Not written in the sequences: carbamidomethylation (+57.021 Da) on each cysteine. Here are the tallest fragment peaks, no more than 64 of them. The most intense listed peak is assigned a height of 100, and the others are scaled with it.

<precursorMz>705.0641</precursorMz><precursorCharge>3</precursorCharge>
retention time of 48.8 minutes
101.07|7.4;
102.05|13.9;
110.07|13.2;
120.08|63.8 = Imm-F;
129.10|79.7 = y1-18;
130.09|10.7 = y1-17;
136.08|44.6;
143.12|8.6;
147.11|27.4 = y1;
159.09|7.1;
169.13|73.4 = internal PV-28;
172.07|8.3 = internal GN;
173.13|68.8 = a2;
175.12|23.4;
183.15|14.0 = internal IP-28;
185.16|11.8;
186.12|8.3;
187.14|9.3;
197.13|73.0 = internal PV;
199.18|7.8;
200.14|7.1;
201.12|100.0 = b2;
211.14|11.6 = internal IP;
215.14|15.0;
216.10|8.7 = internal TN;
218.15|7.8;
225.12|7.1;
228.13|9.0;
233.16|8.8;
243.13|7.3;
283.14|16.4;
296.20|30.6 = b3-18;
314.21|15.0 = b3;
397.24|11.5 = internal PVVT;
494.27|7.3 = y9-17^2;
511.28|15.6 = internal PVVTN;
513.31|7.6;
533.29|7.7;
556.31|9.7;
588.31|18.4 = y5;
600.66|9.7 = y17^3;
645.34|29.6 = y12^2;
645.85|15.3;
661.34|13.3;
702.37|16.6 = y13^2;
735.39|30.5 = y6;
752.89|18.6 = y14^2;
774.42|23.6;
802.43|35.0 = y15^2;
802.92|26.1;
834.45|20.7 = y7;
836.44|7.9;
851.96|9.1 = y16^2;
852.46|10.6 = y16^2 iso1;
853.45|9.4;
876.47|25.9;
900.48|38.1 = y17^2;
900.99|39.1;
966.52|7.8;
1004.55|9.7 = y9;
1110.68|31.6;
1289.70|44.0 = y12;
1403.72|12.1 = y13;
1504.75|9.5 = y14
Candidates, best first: {"SLIPVVTNPSTGLVFGNNRK": "99%"}
Theoretical neutral mass: 2112.1691 Da
Cleavages seen: 12 of 19
Order taken from the database: S1-L2, P9-T11, G12-L13, G16-R19

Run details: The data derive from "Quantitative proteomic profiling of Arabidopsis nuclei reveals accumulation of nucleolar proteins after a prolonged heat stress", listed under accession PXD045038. This sample is of Arabidopsis thaliana origin. The study asks how heat stress changes the nuclear proteome of Arabidopsis seedlings. Nuclei were isolated from 15-day-old Col-0 seedlings at 22 °C, after 37 °C for 4 h or 24 h, and after 24 h recovery at 22 °C, with three biological replicates each, and analysed by label-free quantification. Sample conditions: strain: Col-0; material: seedling nuclei; time: 15-day-old seedlings; medium: MS medium with 1% sucrose; extract: nuclear protein extract. The digesting enzyme was trypsin. Instrument = Q Exactive Plus.